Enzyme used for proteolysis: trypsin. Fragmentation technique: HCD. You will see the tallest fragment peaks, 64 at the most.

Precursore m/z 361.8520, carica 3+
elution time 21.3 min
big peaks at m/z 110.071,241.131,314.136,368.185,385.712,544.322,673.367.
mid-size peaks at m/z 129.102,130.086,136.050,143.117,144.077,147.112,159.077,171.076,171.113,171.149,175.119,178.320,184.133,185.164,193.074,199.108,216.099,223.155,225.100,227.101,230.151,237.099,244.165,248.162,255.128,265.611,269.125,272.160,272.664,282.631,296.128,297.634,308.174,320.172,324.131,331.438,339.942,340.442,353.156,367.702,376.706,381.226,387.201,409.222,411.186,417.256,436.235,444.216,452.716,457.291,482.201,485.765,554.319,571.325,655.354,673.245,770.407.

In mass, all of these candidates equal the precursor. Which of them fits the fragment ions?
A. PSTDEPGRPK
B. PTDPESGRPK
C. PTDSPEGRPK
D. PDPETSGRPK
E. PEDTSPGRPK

(B)
For the b and y ions, the match counts are 3 for A, 11 for B, 7 for C, 6 for D and 4 for E.

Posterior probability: 99%
Interpreted peaks:
129.10 y1-H2O
130.09 y1-NH3
147.11 y1
171.11 a2
199.11 b2
244.17 y2
272.66 y5++
296.13 b3-H2O
314.14 b3
376.71 y7-H2O++
385.71 y7++
411.19 b4
457.29 y4
544.32 y5
655.35 y6-H2O
673.37 y6
770.41 y7